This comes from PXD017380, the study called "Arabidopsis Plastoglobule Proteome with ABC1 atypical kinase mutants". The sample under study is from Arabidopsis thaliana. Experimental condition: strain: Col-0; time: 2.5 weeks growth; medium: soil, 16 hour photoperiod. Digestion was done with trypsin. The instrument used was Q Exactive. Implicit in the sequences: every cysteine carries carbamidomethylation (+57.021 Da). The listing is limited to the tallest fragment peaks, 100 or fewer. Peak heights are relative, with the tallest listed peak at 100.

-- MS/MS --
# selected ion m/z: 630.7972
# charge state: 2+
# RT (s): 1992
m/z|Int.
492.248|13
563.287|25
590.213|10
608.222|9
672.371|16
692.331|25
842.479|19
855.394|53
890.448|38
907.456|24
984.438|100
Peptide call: YLEYEADVMK - 0.99
Formula: C57H85N11O19S | Theoretical neutral mass: 1259.5744 Da | Mass error: +4.3 ppm | Matched intensity: 65% | Backbone bonds with an ion: 5 of 9 | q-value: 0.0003 | Residues whose order the peaks leave open: Y1-L2, D7-K10
Peak labels: 492.25 = y(4), 563.29 = y(5) +A, 692.33 = y(6) +E, 855.39 = y(7) +Y, 984.44 = y(8) +E